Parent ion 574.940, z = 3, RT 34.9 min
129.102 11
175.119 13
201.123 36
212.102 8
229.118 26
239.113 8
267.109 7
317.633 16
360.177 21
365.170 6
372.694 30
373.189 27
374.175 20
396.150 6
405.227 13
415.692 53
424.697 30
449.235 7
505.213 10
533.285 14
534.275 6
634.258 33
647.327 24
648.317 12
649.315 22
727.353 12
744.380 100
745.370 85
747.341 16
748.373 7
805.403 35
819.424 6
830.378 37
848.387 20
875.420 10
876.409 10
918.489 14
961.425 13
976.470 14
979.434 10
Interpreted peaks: {"y1 +R": 175.12, "y3 +MV": 405.23, "y4 +Q": 533.29, "y5 +N": 647.33, "y6 +P": 744.38, "y6^2": 372.69, "y7 +M": 875.42, "y8 +T": 976.47, "b2 +TH": 239.11, "b4 +EH": 505.21, "b5 +E": 634.26, "b5^2": 317.63, "b6 +I": 747.34, "b6^2": 374.18, "b7 +T": 848.39, "b7^2": 424.70, "b8 +M": 979.43, "y6-17": 727.35, "b6-18^2": 365.17, "b7-18": 830.38, "b7-18^2": 415.69, "b8-18": 961.43, "int(PN)": 212.10, "int(HE)": 267.11, "int(EHE)": 396.15}
Shortlist:
1) THEHEITMPNQMVR 99%
Formula: C71H115N23O23S2; Monoisotopic mass: 1721.7978 Da; Protein match: Gamma-aminobutyric acid receptor subunit epsilon (GABRE, P78334); Location: 163-176; Order not fixed by the main ion series: T1-H2, E3-H4, M12-V13

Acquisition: The biological material was derived from Homo sapiens. The sample was digested using trypsin. Acquired with HCD fragmentation.